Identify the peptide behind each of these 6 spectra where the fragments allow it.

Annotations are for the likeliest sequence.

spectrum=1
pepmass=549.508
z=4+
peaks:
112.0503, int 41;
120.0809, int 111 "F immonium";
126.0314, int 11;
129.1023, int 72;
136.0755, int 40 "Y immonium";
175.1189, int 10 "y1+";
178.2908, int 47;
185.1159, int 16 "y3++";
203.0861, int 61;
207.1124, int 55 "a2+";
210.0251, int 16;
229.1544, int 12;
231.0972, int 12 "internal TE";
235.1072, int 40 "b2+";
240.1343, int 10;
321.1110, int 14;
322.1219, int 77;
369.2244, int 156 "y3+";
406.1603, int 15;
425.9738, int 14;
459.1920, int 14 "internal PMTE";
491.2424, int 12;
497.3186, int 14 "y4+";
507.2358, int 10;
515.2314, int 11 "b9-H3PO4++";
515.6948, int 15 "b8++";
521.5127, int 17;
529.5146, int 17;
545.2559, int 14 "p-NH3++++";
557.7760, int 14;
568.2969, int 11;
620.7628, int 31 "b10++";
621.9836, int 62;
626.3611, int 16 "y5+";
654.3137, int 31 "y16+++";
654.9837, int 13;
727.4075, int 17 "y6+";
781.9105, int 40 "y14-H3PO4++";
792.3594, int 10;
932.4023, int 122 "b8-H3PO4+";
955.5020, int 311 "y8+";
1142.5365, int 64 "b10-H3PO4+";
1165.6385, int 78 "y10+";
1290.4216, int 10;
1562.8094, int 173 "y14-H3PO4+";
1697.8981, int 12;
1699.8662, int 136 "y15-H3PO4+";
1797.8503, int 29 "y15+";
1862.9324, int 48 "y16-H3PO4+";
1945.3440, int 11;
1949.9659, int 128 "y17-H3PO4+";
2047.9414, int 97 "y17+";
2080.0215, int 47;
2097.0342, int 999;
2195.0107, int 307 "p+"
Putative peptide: FSYHGS(ph)RDPIPMTEKPPR
ID confidence: high
Bonds covered: 10 of 17 | Species: Exaiptasia diaphana

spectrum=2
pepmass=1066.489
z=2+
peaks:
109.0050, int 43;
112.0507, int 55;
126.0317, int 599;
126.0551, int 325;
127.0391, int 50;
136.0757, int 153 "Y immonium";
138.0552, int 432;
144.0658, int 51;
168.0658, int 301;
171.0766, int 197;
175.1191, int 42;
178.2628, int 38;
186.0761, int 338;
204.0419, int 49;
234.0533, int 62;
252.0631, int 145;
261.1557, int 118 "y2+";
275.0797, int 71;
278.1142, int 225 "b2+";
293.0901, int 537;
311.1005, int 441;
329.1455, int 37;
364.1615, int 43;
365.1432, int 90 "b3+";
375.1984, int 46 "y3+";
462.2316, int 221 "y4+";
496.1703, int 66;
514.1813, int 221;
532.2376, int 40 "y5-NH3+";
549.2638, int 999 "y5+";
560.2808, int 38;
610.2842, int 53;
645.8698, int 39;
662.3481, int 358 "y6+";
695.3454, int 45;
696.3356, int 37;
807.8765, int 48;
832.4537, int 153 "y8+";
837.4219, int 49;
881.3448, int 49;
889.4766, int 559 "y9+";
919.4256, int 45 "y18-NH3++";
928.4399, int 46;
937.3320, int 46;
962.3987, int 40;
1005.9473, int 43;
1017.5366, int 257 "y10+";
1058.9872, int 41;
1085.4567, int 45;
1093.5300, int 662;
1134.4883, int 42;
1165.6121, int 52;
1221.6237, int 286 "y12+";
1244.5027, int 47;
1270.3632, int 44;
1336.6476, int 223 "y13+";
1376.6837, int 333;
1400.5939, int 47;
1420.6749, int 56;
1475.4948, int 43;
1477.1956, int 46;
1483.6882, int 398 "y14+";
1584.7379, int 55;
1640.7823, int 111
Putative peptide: YNSQGVM(ox)DGFQGGLISSNNK
ID confidence: high
Bonds covered: 13 of 19 | Species: Exaiptasia diaphana

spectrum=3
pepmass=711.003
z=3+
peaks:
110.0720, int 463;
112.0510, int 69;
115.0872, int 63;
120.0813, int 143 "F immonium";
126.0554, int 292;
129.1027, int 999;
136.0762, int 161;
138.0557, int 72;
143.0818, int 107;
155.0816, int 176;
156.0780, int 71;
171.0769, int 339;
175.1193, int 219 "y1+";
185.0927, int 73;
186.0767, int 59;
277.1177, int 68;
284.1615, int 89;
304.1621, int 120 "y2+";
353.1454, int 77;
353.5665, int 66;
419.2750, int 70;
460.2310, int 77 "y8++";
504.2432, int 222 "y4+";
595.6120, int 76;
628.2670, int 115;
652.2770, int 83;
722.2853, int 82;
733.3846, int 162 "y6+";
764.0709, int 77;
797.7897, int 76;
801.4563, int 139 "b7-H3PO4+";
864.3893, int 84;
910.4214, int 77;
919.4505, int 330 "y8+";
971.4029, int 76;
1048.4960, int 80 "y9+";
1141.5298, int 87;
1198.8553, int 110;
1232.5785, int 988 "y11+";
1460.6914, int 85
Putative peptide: KLS(ph)TIFEPSEGETKAEER
ID confidence: low
Next best: KLST(ph)IFEPSEGETKAEER (very low)
Species: Exaiptasia diaphana

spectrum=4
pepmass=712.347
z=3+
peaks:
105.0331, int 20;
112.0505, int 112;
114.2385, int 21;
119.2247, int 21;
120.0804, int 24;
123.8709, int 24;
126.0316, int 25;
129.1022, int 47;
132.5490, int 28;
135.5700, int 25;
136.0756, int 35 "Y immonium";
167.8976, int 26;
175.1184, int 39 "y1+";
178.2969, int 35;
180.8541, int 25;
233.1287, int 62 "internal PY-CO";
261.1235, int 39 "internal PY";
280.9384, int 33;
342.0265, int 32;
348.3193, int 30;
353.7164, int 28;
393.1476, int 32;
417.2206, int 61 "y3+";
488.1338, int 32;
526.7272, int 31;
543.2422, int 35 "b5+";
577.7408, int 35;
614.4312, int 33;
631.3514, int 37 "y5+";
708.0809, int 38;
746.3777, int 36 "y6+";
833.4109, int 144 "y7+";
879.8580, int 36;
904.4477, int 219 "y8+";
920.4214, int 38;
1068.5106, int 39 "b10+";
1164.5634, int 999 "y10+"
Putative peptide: NGEELLESVPYASDTIQNR
ID confidence: high
Bonds covered: 9 of 18

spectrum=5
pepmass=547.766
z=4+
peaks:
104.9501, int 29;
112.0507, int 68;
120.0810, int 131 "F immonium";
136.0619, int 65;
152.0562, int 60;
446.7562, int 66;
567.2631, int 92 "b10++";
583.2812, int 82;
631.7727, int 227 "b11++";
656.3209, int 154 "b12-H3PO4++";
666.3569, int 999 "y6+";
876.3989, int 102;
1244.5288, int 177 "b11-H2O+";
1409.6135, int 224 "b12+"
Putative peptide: SDS(ph)KLHLANSEFIPLDGHK
ID confidence: very low
Next best: S(ph)DSKLHLANSEFIPLDGHK (very low); SDSKLHLANS(ph)EFIPLDGHK (very low)

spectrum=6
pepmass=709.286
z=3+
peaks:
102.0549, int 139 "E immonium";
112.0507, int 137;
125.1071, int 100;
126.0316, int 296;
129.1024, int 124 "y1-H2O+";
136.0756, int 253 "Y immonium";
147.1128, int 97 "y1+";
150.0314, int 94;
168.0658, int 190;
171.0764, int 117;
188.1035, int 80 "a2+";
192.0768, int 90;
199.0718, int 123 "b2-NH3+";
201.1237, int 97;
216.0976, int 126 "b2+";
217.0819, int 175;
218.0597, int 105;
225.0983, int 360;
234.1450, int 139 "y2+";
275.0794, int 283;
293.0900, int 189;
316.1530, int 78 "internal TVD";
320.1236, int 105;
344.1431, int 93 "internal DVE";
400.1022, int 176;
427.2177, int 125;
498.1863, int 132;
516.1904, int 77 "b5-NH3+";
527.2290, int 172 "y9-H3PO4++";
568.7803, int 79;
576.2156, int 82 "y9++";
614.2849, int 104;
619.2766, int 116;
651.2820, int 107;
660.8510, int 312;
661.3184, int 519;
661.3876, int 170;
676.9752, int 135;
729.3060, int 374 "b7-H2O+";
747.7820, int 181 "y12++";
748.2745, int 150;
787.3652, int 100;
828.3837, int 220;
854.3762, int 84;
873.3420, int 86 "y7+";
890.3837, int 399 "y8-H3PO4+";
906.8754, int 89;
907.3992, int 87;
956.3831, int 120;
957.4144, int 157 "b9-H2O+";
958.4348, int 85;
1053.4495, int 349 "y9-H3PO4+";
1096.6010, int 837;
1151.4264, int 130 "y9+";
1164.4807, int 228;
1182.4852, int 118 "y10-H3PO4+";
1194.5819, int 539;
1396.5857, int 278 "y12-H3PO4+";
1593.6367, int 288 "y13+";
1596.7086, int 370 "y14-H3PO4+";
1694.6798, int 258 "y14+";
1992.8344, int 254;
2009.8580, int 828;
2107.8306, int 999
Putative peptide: QSSETVDVEYDS(ph)DDNKSK
ID confidence: fairly high
Bonds covered: 8 of 17 | Species: Exaiptasia diaphana

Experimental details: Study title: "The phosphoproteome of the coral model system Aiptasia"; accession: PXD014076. Material from Exaiptasia diaphana was analysed. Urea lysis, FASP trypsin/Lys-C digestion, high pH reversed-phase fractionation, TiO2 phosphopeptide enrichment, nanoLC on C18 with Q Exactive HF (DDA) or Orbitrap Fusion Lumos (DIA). The enzyme used for digestion was trypsin. Charge deconvolution was applied to those fragments whose charge was readable.